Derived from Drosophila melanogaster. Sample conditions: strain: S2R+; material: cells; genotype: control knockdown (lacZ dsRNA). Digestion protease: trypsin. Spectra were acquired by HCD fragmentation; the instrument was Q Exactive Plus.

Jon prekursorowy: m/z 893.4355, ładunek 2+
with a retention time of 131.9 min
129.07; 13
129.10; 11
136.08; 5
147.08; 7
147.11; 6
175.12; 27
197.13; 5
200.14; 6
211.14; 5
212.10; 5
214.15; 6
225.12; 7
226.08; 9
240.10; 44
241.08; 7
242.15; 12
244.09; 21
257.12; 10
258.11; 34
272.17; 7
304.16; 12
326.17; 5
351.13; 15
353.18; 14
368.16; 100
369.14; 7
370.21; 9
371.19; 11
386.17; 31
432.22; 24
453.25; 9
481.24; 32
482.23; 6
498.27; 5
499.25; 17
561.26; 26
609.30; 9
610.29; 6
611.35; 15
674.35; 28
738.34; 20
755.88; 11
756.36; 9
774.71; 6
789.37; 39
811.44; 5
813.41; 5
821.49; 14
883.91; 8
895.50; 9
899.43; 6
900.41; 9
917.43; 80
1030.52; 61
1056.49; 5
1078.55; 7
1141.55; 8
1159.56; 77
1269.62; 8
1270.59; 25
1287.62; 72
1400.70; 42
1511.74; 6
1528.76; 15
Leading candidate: EQQLQEIQDLEQER, 0.99
Molecular formula: C73H120N22O30
Calculated mass: 1784.8541 Da
Error: +1.3 ppm
Intensity explained: 82%
Backbone bonds with an ion: 12 of 13
From protein: Nuclear pore complex protein Nup88 (mbo, Q9GYU8)
Species: Drosophila melanogaster
Measured neutral mass: 1784.856 Da
Stretches of unproven order: E1-Q2
Ions assigned:
175.12  y1
214.15  int QL-CO
240.10  b2-H2O
241.08  b2-NH3
242.15  int QL
244.09  int QD
257.12  int QQ
258.11  b2
304.16  y2
353.18  int LQE-H2O
368.16  b3-H2O
369.14  b3-NH3
370.21  int QQL
371.19  int LQE
386.17  b3
432.22  y3
481.24  b4-H2O
482.23  b4-NH3
498.27  int QQLQ
499.25  b4
561.26  y4
609.30  b5-H2O
610.29  b5-NH3
674.35  y5
738.34  b6-H2O
755.88  y12-H2O(2+)
789.37  y6
899.43  y7-H2O
900.41  y7-NH3
917.43  y7
1030.52  y8
1141.55  y9-H2O
1159.56  y9
1270.59  y10-NH3
1287.62  y10
1400.70  y11
1511.74  y12-NH3
1528.76  y12